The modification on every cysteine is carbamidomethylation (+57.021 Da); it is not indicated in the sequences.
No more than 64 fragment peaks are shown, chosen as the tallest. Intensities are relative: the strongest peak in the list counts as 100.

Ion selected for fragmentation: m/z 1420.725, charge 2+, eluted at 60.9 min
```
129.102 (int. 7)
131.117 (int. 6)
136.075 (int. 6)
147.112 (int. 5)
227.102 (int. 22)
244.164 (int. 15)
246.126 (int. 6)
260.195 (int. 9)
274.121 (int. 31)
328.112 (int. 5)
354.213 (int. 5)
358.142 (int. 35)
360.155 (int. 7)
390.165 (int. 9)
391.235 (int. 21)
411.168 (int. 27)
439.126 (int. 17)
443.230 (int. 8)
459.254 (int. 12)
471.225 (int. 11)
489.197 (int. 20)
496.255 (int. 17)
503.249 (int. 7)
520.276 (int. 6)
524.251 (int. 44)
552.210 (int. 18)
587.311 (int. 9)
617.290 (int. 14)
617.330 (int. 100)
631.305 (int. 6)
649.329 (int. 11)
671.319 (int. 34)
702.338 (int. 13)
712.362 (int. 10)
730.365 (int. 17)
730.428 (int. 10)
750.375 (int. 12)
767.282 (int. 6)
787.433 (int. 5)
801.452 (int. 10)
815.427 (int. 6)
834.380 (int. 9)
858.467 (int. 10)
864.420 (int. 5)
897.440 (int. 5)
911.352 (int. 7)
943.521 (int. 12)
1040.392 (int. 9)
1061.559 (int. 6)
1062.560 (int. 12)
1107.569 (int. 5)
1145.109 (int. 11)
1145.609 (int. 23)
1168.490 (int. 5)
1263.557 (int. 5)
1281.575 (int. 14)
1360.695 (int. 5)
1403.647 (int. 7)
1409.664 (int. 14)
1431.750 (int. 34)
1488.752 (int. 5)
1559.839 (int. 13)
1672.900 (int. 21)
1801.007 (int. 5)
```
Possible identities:
1. LCYDPDFEKLKPEYLQALPEMLK, probability 99%
Formula: C131H202N28O38S2; Matched intensity: 57%; From protein: Glutathione S-transferase Mu 2 (GSTM2, P28161); Measured neutral mass: 2839.435 Da; Order not fixed by the main ion series: L1-C2, Y3-D4, P5-F7, P12-Q16, A17-L18
Ion assignments: y1-H2O (129.102) | immonium Y (136.075) | y1 (147.112) | a2 (246.126) | y2 (260.195) | b2 (274.121) | internal DPD (328.112) | internal PEM (358.142) | internal PDF (360.155) | internal PEY (390.165) | y3 (391.235) | internal CYD (439.126) | internal LPEM (471.225) | internal PDFE (489.197) | y4-NH3 (503.249) | y4 (520.276) | b4 (552.210) | internal PDFEK (617.290) | y5 (617.330) | internal PEYLQ (631.305) | internal PEYLQA (702.338) | y7 (801.452) | b7 (911.352) | b8 (1040.392) | y19++ (1145.109) | y19++ iso1 (1145.609) | b9 (1168.490) | b10-H2O (1263.557) | b10 (1281.575) | b11 (1409.664) | y12 (1431.750) | y13 (1559.839) | y15 (1801.007)

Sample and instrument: Sample source (organism): Homo sapiens. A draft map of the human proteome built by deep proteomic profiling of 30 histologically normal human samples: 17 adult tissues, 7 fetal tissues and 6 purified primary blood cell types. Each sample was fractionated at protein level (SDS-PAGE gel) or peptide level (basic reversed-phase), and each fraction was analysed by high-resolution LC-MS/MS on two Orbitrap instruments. Experimental condition: clinical group: histologically normal; time: fetal; material: testis; extract: basic reversed-phase peptide fractionation; method: basic reversed-phase fractionation, LTQ Orbitrap Elite; fraction: 17. Protease for the digest: trypsin. The spectra were recorded with HCD fragmentation.